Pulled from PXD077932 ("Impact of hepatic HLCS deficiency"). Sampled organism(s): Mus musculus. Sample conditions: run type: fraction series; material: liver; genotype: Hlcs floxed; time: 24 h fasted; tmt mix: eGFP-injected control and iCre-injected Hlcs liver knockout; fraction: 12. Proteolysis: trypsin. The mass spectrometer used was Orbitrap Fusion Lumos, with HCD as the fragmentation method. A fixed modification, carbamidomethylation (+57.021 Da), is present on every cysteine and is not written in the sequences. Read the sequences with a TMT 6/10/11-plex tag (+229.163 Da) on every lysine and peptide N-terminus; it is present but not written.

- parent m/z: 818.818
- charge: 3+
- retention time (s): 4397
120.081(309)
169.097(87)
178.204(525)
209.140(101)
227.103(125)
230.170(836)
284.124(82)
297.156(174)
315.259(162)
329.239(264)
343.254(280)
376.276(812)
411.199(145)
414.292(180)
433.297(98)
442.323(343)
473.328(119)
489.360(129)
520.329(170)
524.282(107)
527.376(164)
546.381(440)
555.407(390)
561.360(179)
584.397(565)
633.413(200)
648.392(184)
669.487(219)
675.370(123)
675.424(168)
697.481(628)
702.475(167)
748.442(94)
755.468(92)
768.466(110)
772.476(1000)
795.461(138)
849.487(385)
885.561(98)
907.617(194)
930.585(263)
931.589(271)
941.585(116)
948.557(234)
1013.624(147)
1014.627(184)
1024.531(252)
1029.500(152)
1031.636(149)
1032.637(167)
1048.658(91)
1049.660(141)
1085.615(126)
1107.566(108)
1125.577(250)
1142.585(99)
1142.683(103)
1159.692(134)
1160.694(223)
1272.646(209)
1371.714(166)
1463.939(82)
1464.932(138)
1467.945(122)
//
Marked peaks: 376.276 [y1]; 489.360 [y2]; 546.381 [y3]; 675.424 [y4]; 772.476 [y5]; 885.561 [y6]; 329.239 [b1]; 442.323 [b2]; 555.407 [b3]; 702.475 [b4]; 930.585 [b6]; 1031.636 [b7]; 1159.692 [b8]; 1013.624 [b7-H2O]; 284.124 [PEG internal]; 297.156 [QPA internal]; 411.199 [PAQN internal]; 524.282 [PAQNL internal]; 120.081 [imm. F]; 230.170 [intact tag]; 931.589 [b6 M+1]; 1014.627 [b7-H2O M+1]; 1032.637 [b7 M+1]
Possible peptides:
* VILFDITQPAQNLPEGIK	99%
Formula: C108[13C]8H190N24[15N]2O31; Calculated monoisotopic mass: 2453.4299 Da; Explained intensity: 47%; Bond coverage: 13 of 17; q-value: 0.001; Taxon: Mus musculus; Precursor neutral mass: 2453.432 Da; Stretches of unproven order: D5-I6, P9-N12